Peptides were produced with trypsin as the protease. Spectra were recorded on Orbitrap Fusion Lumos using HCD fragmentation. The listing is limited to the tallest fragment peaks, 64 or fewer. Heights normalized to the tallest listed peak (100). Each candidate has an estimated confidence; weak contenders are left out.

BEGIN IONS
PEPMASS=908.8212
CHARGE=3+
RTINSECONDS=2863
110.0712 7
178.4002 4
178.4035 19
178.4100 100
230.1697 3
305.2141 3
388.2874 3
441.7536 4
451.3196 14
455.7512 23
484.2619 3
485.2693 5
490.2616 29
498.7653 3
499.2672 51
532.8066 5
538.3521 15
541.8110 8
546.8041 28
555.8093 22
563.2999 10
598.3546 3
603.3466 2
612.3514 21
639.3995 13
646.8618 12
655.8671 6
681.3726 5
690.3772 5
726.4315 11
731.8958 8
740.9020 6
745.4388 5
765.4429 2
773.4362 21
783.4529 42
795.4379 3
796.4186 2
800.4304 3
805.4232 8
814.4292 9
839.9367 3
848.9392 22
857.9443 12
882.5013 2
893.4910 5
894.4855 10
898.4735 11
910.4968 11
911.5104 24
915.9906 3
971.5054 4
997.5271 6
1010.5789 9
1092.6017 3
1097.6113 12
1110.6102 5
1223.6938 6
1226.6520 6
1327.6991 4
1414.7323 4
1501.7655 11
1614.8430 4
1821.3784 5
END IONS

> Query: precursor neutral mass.
2723.442 Da, i.e. (m/z − 1.00728) × 3.

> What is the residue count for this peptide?
It has 20 residues.

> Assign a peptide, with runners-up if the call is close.
(tmtpro)-EEPLHSIISSTESVQGSTSK(tmtpro)
Reliability: confident

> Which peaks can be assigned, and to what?
b6^2 499.2672
y5 783.4529
b6-H2O^2 490.2616
b7-H2O^2 546.8041
y6 911.5104
b5^2 455.7512
b7^2 555.8093
b13-H2O^2 848.9392
b4 773.4362
b8^2 612.3514
y2 538.3521
y1 451.3196
y3 639.3995
b9-H2O^2 646.8618
b13^2 857.9443
y8 1097.6113
y4 726.4315
y12 1501.7655
b14-H2O^2 898.4735
b5 910.4968
y6-NH3 894.4855
b2 563.2999
b12^2 814.4292
y7 1010.5789
b12-H2O^2 805.4232
immonium H 110.0712
b6 997.5271
b9^2 655.8671
b8 1223.6938
y9 1226.6520
b11-H2O^2 740.9020
b7 1110.6102
b10-H2O^2 690.3772
a4 745.4388
y13 1614.8430
y11 1414.7323
b15^2 971.5054
y10 1327.6991
whole tag 305.2141
b7-H2O 1092.6017
a5 882.5013
b8-H2O^2 603.3466
y5-H2O 765.4429